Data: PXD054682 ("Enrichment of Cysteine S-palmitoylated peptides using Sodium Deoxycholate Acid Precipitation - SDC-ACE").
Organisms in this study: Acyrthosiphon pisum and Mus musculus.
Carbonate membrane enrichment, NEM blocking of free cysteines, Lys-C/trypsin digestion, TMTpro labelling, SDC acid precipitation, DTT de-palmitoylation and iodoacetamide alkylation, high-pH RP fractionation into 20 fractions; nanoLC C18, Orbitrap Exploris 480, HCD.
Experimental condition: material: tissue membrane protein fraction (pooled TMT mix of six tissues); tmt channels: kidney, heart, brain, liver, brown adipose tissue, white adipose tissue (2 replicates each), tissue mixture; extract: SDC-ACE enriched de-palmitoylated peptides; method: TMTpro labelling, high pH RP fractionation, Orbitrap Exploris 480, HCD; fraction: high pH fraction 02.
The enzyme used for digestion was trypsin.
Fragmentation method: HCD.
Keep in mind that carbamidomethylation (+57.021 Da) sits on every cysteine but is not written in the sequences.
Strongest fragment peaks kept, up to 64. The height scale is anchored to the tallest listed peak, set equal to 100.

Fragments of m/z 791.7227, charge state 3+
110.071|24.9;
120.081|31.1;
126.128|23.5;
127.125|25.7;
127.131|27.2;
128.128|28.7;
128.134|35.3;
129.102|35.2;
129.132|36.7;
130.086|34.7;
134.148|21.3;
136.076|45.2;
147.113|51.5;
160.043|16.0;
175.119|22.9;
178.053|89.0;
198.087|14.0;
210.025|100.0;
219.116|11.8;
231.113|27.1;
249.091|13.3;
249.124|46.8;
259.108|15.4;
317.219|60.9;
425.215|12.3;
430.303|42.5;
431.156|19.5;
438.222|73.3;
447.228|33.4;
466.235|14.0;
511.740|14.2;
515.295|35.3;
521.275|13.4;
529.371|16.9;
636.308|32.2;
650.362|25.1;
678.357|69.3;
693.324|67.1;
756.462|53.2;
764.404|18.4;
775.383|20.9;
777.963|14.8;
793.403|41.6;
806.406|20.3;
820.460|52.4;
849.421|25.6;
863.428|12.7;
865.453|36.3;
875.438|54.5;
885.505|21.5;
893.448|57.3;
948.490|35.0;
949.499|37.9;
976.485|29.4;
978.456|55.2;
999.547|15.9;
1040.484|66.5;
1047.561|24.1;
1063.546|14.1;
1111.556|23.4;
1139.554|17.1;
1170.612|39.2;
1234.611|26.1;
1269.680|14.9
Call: RLTGSYNTM[Oxidation]VGNNEGSM[Oxidation]VLGLK (almost certain, 99%)
Chemical formula: C98H165N29O35S2
Mass error: -0.1 ppm
Intensity explained: 51%
Source protein: Sorting and assembly machinery component 50 homolog (Samm50, Q8BGH2)
Location: 127-148
Taxon: Mus musculus
Order not shown by the fragments: R1-S5, N7-T8, G11-N12, G15-M17, G20-L21
Annotated peaks:
m/z 147.113: y1
m/z 317.219: y3
m/z 430.303: y4
m/z 529.371: y5
m/z 820.460: y8
m/z 949.499: y9
m/z 1063.546: y10
m/z 1234.611: y12
m/z 515.295: b5
m/z 678.357: b6
m/z 893.448: b8
m/z 447.228: b8++
m/z 1040.484: b9
m/z 1139.554: b10
m/z 129.102: y1-H2O
m/z 130.086: y1-NH3
m/z 756.462: y8-CH4SO
m/z 885.505: y9-CH4SO
m/z 999.547: y10-CH4SO
m/z 1170.612: y12-CH4SO
m/z 1269.680: y13-CH4SO
m/z 875.438: b8-H2O
m/z 438.222: b8-H2O++
m/z 976.485: b9-CH4SO
m/z 511.740: b9-H2O++
m/z 650.362: a6
m/z 865.453: a8
m/z 1111.556: a10
m/z 136.076: imm(Y)